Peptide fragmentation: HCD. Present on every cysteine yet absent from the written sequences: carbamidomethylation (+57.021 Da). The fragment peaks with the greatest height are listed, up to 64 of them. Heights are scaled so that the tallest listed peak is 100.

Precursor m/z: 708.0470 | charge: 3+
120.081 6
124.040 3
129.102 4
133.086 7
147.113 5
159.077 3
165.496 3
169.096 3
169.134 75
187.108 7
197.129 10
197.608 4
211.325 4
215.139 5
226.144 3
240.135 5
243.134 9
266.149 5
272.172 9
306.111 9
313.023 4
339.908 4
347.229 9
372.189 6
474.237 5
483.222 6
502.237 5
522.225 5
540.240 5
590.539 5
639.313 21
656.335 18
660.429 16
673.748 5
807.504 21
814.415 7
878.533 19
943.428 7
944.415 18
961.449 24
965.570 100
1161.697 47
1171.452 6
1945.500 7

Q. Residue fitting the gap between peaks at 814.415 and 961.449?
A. Gap 147.034: methionine (M) with oxidation, residue mass 147.035.

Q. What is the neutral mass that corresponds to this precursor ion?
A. The value is 2121.119 Da, the product of (m/z − 1.00728) and 3.

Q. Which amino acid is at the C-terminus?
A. Lysine, i.e. K.

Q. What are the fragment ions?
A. 147.113: y1 +K; 347.229: y3 +LS; 660.429: y6 +TVI; 807.504: y7 +F; 878.533: y8 +A; 965.570: y9 +S; 1161.697: y11 +PV; 187.108: b2 +VS; 372.189: b4 +AN; 656.335: b7 +QGV; 814.415: b9 +TG; 961.449: b10 +M(ox); 129.102: y1-H2O; 169.096: b2-H2O; 240.135: b3-H2O; 483.222: b5-NH3; 540.240: b6-NH3; 639.313: b7-NH3; 943.428: b10-H2O; 944.415: b10-NH3; 159.077: internal-SA; 169.134: internal-PV-CO; 197.129: internal-PV; 306.111: internal-TGM(ox); 120.081: F immonium

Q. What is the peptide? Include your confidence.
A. VSANQGVTGM(ox)PVSAFTVILSK
Estimated confidence: 99%

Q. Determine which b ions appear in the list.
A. b2, b4, b7, b9 and b10.

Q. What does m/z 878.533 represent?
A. The peak at m/z 878.533 is y8: the last 8 residues (AFTVILSK), charge 1+.

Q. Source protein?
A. Collagen alpha-1(X) chain (COL10A1, Q03692), residues 540 to 560.